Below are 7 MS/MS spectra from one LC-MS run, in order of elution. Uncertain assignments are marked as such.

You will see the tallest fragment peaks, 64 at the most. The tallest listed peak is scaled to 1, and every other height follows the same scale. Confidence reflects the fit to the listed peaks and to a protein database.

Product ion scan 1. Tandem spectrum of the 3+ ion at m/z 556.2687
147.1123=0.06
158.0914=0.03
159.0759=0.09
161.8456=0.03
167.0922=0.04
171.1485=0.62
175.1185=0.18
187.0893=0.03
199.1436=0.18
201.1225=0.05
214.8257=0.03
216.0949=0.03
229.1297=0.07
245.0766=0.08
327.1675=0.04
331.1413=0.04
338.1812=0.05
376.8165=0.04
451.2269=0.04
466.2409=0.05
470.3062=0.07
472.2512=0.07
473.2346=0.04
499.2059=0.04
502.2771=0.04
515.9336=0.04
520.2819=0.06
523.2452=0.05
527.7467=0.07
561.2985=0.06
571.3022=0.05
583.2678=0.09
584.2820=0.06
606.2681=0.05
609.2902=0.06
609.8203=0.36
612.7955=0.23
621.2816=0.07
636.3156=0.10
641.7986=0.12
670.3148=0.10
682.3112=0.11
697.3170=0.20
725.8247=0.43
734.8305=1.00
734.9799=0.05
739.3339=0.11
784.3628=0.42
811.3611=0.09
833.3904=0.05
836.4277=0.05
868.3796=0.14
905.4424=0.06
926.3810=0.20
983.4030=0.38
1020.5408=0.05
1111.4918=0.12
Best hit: VVEDLKDESE[Carbamidomethyl]QYR 0.35; alternatively VVEDLKDE[Carbamidomethyl]SEQYR 0.30
Same sequence; the site is what is uncertain.
Interpreted peaks for the leading candidate: y(1)-NH3 = 158.0914 | a(2) = 171.1485 | y(1) = 175.1185 | b(2) = 199.1436 | internal ED = 245.0766 | y(2) = 338.1812 | y(3) = 466.2409 | y(12)³⁺ = 523.2452 | y(9)²⁺ = 612.7955 | y(10)²⁺ = 670.3148 | y(11)-H2O²⁺ = 725.8247 | y(11)²⁺ = 734.8305 | y(5) = 739.3339 | y(12)²⁺ = 784.3628 | y(6) = 868.3796 | y(7) = 983.4030 | y(8) = 1111.4918

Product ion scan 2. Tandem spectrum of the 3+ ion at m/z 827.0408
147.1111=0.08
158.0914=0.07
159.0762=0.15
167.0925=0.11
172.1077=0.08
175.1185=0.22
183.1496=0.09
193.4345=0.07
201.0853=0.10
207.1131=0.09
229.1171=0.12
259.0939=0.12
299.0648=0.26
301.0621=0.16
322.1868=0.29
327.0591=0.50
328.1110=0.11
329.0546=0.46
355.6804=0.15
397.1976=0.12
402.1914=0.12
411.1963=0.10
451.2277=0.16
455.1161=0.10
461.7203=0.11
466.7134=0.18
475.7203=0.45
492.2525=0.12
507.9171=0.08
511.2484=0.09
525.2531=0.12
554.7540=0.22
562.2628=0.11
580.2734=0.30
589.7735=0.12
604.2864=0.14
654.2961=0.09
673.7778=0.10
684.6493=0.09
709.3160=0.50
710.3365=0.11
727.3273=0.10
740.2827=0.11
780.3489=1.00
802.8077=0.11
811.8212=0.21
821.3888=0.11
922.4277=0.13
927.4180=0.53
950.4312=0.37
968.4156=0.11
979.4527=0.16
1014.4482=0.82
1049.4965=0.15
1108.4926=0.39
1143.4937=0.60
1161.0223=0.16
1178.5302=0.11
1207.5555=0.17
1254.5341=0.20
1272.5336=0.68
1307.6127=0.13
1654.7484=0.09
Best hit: SAPLSH[Carbamidomethyl]NSQEVEESFAEEEFR 0.45; alternatively SAPLSHNSQE[Carbamidomethyl]VEESFAEEEFR 0.30
Same sequence; the site is what is uncertain.
Interpreted peaks for the leading candidate: y(1)-NH3 = 158.0914 | b(2) = 159.0762 | y(1) = 175.1185 | internal AE = 201.0853 | internal EV = 229.1171 | internal EE = 259.0939 | y(2) = 322.1868 | y(3) = 451.2277 | internal PLSH[Carbamidomethyl] = 492.2525 | b(10)²⁺ = 554.7540 | y(4)-H2O = 562.2628 | y(4) = 580.2734 | b(11)²⁺ = 604.2864 | y(5) = 709.3160 | y(6) = 780.3489 | y(7) = 927.4180 | b(9) = 979.4527 | y(8) = 1014.4482 | b(10) = 1108.4926 | y(9) = 1143.4937 | y(19)²⁺ = 1161.0223 | b(11) = 1207.5555 | y(10)-H2O = 1254.5341 | y(10) = 1272.5336

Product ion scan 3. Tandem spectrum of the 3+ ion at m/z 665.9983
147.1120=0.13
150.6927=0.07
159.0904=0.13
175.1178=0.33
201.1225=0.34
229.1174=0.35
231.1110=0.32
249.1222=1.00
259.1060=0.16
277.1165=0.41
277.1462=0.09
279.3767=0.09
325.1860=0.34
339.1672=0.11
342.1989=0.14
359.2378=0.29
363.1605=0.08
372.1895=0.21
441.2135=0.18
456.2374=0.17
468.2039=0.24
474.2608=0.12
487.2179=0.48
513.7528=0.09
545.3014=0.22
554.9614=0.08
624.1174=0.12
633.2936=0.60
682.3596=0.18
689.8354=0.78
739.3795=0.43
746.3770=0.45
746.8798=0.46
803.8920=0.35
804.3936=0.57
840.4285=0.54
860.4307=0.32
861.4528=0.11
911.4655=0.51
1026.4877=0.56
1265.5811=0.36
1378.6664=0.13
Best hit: EFLDLID[Dehydrated]AADATGHADIAR 0.85
Chemical formula: C87H134N24O30
Mass error: +1.7 ppm
Share of listed intensity explained: 83%
Bond coverage: 14 of 18
Residues whose order the peaks leave open: E1-F2, D7-A9, I17-A18
Interpreted peaks: y(1) = 175.1178 | internal LD-CO = 201.1225 | internal LD = 229.1174 | a(2) = 249.1222 | b(2)-H2O = 259.1060 | b(2) = 277.1165 | internal LDL = 342.1989 | y(3) = 359.2378 | b(3)-H2O = 372.1895 | y(9)²⁺ = 456.2374 | y(4) = 474.2608 | b(4)-H2O = 487.2179 | y(10)²⁺ = 513.7528 | y(5) = 545.3014 | y(13)²⁺ = 633.2936 | y(6) = 682.3596 | y(14)²⁺ = 689.8354 | y(7) = 739.3795 | y(15)²⁺ = 746.3770 | y(15)²⁺ iso1 = 746.8798 | y(16)²⁺ = 803.8920 | y(16)²⁺ iso1 = 804.3936 | y(8) = 840.4285 | y(17)²⁺ = 860.4307 | y(9) = 911.4655 | y(10) = 1026.4877 | y(13) = 1265.5811 | y(14) = 1378.6664

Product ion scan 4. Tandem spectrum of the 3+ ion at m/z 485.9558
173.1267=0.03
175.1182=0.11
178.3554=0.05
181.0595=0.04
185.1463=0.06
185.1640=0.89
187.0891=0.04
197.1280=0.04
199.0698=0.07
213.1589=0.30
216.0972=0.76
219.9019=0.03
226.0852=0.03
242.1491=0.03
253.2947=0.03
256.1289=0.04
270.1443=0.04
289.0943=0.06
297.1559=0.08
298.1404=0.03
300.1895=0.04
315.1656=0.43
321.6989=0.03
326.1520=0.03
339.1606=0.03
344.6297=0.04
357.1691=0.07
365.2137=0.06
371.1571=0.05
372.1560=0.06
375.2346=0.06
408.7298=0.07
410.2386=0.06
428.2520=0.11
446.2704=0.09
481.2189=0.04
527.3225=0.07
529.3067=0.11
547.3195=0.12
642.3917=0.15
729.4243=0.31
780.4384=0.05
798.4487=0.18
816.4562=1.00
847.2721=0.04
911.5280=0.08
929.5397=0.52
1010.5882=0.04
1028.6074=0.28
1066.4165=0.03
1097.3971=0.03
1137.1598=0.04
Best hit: LVSQVISSLT[Dehydrated]ASLR 0.75
Interpreted peaks: y(1) = 175.1182 | a(2) = 185.1640 | internal LT[Dehydrated] = 197.1280 | b(2) = 213.1589 | internal SQ = 216.0972 | internal VSQ-H2O = 297.1559 | b(3) = 300.1895 | internal VSQ = 315.1656 | y(6)²⁺ = 321.6989 | y(7)²⁺ = 365.2137 | y(3) = 375.2346 | y(8)²⁺ = 408.7298 | b(4)-H2O = 410.2386 | b(4) = 428.2520 | y(4) = 446.2704 | b(5) = 527.3225 | y(5) = 529.3067 | y(6) = 642.3917 | y(7) = 729.4243 | y(8)-H2O = 798.4487 | y(8) = 816.4562 | y(9)-H2O = 911.5280 | y(9) = 929.5397 | b(10) = 1010.5882 | y(10) = 1028.6074

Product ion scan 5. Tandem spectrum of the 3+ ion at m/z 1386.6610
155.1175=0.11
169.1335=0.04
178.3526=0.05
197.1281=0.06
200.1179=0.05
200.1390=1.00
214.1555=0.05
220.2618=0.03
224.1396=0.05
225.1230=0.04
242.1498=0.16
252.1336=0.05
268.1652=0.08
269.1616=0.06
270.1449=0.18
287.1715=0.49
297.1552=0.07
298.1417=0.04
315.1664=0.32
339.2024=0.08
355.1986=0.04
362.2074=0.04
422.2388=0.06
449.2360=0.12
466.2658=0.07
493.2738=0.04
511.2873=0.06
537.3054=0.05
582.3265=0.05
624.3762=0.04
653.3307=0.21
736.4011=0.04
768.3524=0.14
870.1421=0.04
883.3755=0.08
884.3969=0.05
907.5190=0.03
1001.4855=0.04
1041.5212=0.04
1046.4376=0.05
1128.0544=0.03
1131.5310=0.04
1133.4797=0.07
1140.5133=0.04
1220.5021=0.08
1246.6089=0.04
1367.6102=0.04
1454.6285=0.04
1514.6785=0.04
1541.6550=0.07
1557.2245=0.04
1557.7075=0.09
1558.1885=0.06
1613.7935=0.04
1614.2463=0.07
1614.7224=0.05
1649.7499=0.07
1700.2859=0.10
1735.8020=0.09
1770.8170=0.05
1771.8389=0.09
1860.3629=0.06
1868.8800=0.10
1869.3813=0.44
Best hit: RISPVAATAISTIQSM[Oxidation]PLSGFGN[Deamidated]SNVSSFSSYDDGFSSQK 0.35; alternatively RISPVAATAISTIQSM[Oxidation]PLSGFGNSN[Deamidated]VSSFSSYDDGFSSQK 0.35; alternatively RISPVAATAISTIQSM[Oxidation]PLSGFGNSNVSSFSSYDDGFSSQK picked at isotope +1 0.15; alternatively RISPVAATAISTIQ[Deamidated]SM[Oxidation]PLSGFGNSNVSSFSSYDDGFSSQK 0.10
The 1 Da shift has two readings: isotope or deamidation.
Interpreted peaks for the leading candidate: y(4)²⁺ = 225.1230 | b(7)-H2O²⁺ = 339.2024 | y(3) = 362.2074 | y(4) = 449.2360 | b(6) = 624.3762 | y(6) = 653.3307 | y(7) = 768.3524 | y(8) = 883.3755 | y(9) = 1046.4376 | y(10) = 1133.4797 | y(11) = 1220.5021 | y(13) = 1454.6285 | y(14) = 1541.6550

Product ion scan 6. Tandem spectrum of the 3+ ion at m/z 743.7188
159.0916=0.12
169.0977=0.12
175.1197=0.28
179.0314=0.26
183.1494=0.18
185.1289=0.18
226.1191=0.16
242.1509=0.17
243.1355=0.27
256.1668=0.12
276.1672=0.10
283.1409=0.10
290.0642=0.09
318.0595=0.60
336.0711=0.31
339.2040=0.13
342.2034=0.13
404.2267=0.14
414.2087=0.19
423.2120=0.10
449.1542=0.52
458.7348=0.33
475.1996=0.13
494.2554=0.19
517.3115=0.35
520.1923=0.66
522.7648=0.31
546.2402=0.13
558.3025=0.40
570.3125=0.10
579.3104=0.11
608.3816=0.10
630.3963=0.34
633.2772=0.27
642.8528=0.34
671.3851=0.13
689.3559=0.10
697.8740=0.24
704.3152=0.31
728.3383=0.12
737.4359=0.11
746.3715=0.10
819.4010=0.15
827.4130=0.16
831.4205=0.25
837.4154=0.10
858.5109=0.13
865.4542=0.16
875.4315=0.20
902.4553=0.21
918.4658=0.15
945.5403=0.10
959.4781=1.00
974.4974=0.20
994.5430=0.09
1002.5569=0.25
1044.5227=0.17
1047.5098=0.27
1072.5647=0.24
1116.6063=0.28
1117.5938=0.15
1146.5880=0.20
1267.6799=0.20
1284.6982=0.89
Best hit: [Carbamidomethyl]-C[Carbamidomethyl]TGVALSVAAGLLGAC[Carbamidomethyl]LPGTGAR 0.35
Interpreted peaks: y(1) = 175.1197 | internal VAA = 242.1509 | y(4) = 404.2267 | b(4) = 475.1996 | b(5) = 546.2402 | y(6) = 558.3025 | y(7) = 671.3851 | b(7)-H2O = 728.3383 | b(8)-H2O = 827.4130 | y(8) = 831.4205 | y(9) = 902.4553 | y(10) = 959.4781 | b(11) = 1044.5227 | y(11) = 1072.5647

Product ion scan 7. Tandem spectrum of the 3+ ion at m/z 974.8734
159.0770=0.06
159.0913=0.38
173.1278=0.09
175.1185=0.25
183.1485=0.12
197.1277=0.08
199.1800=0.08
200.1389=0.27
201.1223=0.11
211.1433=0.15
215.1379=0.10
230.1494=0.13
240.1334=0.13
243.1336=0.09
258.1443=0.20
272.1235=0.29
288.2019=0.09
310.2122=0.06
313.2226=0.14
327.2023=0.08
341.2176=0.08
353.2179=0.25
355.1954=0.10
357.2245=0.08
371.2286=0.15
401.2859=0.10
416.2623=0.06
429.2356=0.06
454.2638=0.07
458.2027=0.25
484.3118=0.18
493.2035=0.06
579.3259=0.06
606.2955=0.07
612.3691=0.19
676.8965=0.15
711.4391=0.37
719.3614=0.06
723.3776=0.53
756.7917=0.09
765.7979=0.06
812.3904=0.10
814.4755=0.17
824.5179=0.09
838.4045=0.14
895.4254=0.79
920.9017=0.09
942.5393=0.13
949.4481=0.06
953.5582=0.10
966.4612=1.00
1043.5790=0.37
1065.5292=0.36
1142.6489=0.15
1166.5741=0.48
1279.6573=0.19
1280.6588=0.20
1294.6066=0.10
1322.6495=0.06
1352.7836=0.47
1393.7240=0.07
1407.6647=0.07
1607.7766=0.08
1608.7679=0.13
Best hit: [Carbamidomethyl]-VTLLQVLEC[Carbamidomethyl]ITGDAPLVTQNGEIIIR 0.75
Interpreted peaks: y(1) = 175.1185 | a(2) = 230.1494 | b(2)-H2O = 240.1334 | b(2) = 258.1443 | y(2) = 288.2019 | internal PLV = 310.2122 | internal LQV = 341.2176 | b(3)-H2O = 353.2179 | b(3) = 371.2286 | y(3) = 401.2859 | b(4) = 484.3118 | b(5) = 612.3691 | y(12)²⁺ = 676.8965 | b(6) = 711.4391 | y(7) = 814.4755 | b(7) = 824.5179 | y(8) = 942.5393 | b(8) = 953.5582 | y(9) = 1043.5790 | y(10) = 1142.6489 | y(12) = 1352.7836

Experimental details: Taxon: Arabidopsis thaliana. Proteolysis: trypsin.